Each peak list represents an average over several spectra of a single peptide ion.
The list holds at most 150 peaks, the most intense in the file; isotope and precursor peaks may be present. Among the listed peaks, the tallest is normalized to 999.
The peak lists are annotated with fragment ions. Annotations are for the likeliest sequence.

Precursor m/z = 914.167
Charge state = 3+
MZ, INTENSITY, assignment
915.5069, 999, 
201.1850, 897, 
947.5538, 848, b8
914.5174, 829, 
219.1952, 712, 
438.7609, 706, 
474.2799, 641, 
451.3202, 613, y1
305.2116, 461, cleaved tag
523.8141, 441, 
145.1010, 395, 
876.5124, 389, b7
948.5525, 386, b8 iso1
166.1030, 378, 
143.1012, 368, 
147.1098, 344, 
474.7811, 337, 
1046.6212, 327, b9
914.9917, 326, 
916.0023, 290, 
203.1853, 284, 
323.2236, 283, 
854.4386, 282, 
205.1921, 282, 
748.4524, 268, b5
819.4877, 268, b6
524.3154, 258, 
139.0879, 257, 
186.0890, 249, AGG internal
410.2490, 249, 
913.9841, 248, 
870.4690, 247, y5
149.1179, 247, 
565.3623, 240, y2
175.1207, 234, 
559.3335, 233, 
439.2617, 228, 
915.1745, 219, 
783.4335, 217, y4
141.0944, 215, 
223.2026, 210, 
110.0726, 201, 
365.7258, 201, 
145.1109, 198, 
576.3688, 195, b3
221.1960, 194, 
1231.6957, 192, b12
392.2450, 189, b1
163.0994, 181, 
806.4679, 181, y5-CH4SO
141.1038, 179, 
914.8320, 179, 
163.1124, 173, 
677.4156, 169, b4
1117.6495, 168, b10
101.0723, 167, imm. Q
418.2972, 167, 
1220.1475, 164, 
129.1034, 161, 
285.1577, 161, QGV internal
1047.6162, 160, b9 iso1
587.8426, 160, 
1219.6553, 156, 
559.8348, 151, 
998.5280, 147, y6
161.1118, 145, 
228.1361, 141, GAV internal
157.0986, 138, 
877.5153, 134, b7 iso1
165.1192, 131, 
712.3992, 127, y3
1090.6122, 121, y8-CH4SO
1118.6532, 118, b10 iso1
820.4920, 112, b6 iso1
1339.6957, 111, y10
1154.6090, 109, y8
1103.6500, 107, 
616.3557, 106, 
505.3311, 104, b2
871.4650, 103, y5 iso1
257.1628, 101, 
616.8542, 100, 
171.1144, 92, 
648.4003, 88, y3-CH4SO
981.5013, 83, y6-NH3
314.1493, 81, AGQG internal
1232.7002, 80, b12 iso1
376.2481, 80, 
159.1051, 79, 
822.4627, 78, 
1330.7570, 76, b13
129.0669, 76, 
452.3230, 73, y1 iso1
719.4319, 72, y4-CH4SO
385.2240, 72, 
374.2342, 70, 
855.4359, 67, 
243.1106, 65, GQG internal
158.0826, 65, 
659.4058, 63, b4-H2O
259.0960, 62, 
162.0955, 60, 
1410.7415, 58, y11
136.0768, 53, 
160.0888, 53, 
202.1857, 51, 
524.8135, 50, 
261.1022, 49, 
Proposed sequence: [iTRAQ8plex]-SLATAAGAVAGGVAGQGVQSAM[Oxidation]NK[iTRAQ8plex] (secure, 99%)
Modified residues: an iTRAQ 8-plex tag on the N-terminus, oxidation on M22 and an iTRAQ 8-plex tag on K24; Calculated monoisotopic mass: 2739.4799 Da; Explained intensity: 34%; Backbone bonds with an ion: 20 of 23; From protein: Outer membrane lipoprotein SlyB (slyB, P0A905); Residues: 85-108

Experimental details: The sample under study is from Escherichia coli. Fragmented using HCD.